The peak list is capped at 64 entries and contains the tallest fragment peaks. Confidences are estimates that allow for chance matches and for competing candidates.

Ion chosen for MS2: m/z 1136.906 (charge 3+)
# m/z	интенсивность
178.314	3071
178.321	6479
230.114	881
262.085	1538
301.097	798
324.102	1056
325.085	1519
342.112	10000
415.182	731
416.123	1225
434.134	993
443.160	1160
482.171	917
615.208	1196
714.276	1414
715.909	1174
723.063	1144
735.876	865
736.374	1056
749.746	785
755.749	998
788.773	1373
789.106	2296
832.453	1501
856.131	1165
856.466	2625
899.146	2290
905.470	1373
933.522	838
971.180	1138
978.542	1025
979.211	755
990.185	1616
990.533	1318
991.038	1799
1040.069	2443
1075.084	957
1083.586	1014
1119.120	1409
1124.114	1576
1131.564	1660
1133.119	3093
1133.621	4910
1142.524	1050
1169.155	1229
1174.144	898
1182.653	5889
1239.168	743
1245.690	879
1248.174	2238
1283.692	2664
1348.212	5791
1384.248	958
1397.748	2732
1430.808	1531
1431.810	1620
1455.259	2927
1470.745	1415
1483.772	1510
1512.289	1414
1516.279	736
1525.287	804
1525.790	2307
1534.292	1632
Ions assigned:
342.112,y2 +C[Carbamidomethyl]Y
443.160,y3 +T
615.208,y5 +DG
714.276,y6 +V
905.470,b8
1245.690,b11 +RLA
1430.808,b13 +GK
715.909,b13^2+
990.533,b18^2+
1040.069,b19^2+ +V
1083.586,b20^2+ +S
1133.119,b21^2+ +V
1182.653,b22^2+ +V
1248.174,b23^2+ +M
1283.692,b24^2+ +A
1348.212,b25^2+ +E
1397.748,b26^2+ +V
1455.259,b27^2+ +D
1483.772,b28^2+ +G
1534.292,b29^2+ +T
324.102,y2-H2O
482.171,y4-H2O
1124.114,b21-H2O^2+
1174.144,b22-NH3^2+
1239.168,b23-H2O^2+
1525.287,b29-H2O^2+
1525.790,b29-NH3^2+
230.114,internal-TQ
262.085,internal-TC[Carbamidomethyl]
415.182,internal-AEVD
434.134,internal-DGTC[Carbamidomethyl]
991.038,b18^2+ M+1
1133.621,b21^2+ M+1
1431.810,b13 M+1
Peptide call: AFTQKTIDRLAGKPTHVN[Deamidated]VSVVMAEVDGTC[Carbamidomethyl]Y, probability 0.65
Neutral mass: 3407.696 Da

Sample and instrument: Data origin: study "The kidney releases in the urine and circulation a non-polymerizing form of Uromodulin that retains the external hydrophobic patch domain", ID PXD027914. Sample organism: Homo sapiens. Protein digestion was performed with chymotrypsin. Tandem mass spectra were obtained by HCD.